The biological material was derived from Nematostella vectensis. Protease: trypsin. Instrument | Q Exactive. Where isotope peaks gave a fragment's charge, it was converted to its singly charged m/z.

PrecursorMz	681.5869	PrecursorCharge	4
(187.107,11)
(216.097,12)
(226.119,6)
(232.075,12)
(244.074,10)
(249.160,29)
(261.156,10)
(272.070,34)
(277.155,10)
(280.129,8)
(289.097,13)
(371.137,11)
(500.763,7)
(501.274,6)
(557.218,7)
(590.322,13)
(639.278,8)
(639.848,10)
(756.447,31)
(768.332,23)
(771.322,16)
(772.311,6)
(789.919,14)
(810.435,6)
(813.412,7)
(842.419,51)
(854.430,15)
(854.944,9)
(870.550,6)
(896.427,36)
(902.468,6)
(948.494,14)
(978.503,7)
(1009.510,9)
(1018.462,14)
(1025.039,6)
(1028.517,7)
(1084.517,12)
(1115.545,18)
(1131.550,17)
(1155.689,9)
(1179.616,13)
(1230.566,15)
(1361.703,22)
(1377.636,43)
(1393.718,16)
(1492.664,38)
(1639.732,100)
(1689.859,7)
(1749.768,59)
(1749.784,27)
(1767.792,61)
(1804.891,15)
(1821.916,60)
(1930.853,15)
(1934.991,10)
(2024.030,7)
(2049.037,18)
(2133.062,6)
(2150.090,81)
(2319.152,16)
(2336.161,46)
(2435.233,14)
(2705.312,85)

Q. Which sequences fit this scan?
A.
* QC[+57.0215]VWTNINEGKDVGLIKEC[+57.0215]AFNK (99%)

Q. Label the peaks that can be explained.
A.
261.156 y2
768.332 y6
896.427 y7
1009.510 y8
1179.616 y10
639.848 y11^2
1393.718 y12
789.919 y14^2
854.430 y15^2
1821.916 y16
1934.991 y17
2049.037 y18
2150.090 y19
2336.161 y20
2435.233 y21
289.097 b2
978.503 b17^2
1689.859 y15-H2O
1804.891 y16-NH3
2133.062 y19-NH3
2319.152 y20-NH3
272.070 b2-NH3
371.137 b3-NH3
557.218 b4-NH3
771.322 b6-H2O
772.311 b6-NH3
216.097 TN internal
232.075 C[+57.0215]A internal

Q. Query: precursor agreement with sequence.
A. Theoretical m/z 681.5875; mass error -0.8 ppm.

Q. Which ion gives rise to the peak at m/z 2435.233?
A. What appears at m/z 2435.233 is y21, namely the last 21 residues (VWTNINEGKDVGLIKECAFNK), charge 1+.